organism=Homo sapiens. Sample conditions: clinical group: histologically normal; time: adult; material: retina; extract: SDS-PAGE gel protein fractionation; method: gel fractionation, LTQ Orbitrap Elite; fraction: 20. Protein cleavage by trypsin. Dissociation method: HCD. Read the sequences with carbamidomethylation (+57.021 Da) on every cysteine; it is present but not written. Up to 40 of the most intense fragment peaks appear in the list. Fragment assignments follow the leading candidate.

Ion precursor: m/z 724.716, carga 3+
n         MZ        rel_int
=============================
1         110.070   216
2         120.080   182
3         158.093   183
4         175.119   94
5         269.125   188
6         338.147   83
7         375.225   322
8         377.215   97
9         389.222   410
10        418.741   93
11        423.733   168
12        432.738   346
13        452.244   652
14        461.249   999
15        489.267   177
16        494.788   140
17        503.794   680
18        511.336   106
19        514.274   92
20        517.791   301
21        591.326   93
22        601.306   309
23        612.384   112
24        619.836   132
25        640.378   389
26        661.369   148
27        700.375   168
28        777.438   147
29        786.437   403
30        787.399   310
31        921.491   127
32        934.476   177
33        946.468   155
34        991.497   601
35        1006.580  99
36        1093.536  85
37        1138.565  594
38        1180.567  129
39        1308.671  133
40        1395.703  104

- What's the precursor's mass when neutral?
  2171.126 Da, from (m/z − 1.00728) × 3.

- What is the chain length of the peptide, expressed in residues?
  Length: 19 residues.

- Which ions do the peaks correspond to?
  175.119,y1+
377.215,y3+
514.274,y4+
601.306,y5+
700.375,y6+
787.399,y7+
934.476,y8+
991.497,y9+
1138.565,y10+
1308.671,y12+
1395.703,y13+
511.336,b4+
640.378,b5+
777.438,b6+
389.222,b6++
432.738,b7++
921.491,b8+
461.249,b8++
517.791,b9++
591.326,b10++
619.836,b11++
158.093,y1-NH3+
423.733,b7-H2O++
452.244,b8-H2O++
612.384,a5+
110.070,imm H
120.080,imm F

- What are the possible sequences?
  RLLQEHSGIFGFSVSHTTR, probability 99%

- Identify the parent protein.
  Guanylate kinase (GUK1, Q16774), residues 23 to 41.

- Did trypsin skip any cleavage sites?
  Count: 1. Location: after R1.

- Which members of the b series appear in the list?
  b4, b5, b6, b7, b8, b9, b10 and b11.

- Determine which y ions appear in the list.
  y1, y3, y4, y5, y6, y7, y8, y9, y10, y12 and y13.